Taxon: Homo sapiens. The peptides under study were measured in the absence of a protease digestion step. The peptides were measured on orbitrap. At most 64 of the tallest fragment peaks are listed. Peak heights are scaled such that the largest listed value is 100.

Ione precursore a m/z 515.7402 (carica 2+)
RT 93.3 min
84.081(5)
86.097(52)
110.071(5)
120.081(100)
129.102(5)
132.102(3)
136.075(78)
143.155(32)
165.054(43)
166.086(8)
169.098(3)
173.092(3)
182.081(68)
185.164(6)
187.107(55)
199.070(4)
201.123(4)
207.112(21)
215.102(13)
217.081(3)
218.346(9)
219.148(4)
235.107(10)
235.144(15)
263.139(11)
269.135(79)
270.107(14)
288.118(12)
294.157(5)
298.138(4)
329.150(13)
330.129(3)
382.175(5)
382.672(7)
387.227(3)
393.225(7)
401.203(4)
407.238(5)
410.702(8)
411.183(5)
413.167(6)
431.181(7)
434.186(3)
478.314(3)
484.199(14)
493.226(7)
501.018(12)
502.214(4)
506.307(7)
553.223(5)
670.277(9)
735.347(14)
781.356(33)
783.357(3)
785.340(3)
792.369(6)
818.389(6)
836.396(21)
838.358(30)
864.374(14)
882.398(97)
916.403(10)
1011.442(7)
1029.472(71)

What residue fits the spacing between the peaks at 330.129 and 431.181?
A residue mass of 101.048, that of threonine (T), matches the observed gap of 101.052.

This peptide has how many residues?
A total of 9 residues.

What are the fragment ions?
imm(L/I) at 86.10; imm(F) at 120.08; imm(Y) at 136.08; y1 at 182.08; a2 at 187.11; b2 at 215.10; DTA-H2O internal at 270.11; DTA internal at 288.12; y2 at 329.15; b3 at 330.13; DTAL internal at 401.20; b4-H2O at 413.17; b4 at 431.18; b5-H2O at 484.20; b5 at 502.21

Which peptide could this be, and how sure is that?
DVDTALSFY [very strong]

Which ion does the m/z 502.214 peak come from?
m/z 502.214 represents b5, namely the first 5 residues (DVDTA), charge 1+.